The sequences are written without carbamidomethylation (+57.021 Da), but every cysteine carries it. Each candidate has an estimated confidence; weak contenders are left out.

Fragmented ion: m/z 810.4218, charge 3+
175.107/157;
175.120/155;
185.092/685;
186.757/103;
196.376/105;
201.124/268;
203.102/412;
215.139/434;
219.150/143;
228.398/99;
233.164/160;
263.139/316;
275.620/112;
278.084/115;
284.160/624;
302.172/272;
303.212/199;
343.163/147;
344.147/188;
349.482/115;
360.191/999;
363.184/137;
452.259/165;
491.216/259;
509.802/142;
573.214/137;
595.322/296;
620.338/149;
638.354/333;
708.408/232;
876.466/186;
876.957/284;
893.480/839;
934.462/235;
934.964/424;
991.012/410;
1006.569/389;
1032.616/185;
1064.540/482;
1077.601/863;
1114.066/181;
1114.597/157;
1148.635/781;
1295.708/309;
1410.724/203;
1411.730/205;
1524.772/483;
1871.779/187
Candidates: {"TTVFLDDINDFAAINAIYEKR": "very high, 99%"}
Calculated monoisotopic mass: 2428.2274 Da | Error: +6.6 ppm | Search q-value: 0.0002 | From protein: Endoribonuclease L-PSP (ANACAC_01031, B0MBL0) | Location: 104-124 | Protein's organism: Anaerostipes caccae | Measured neutral mass: 2428.244 Da | Order not shown by the fragments: D7-I8, N15-A16, Y18-E19
Peaks accounted for: y1 = 175.120; y2 = 303.212; y4 = 595.322; y5 = 708.408; y7 = 893.480; y8 = 1006.569; y9 = 1077.601; y10 = 1148.635; y11 = 1295.708; y12 = 1410.724; y13 = 1524.772; y15++ = 876.957; y16++ = 934.462; y17++ = 991.012; y18++ = 1064.540; y19++ = 1114.066; b2 = 203.102; b3 = 302.172; y7-NH3 = 876.466; b2-H2O = 185.092; b3-H2O = 284.160; a2 = 175.107; int. TV = 201.124; int. DIN = 343.163; int. LDD = 344.147; int. FLDD = 491.216; y16++ iso1 = 934.964; y12 iso1 = 1411.730

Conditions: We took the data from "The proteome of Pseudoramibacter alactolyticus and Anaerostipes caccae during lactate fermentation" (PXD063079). The study covers Anaerostipes caccae and Pseudoramibacter alactolyticus. Experimental condition: material: cells; time: mid-exponential phase. Digestion was done with trypsin. The measurements used Q Exactive as the mass spectrometer and HCD for fragmentation.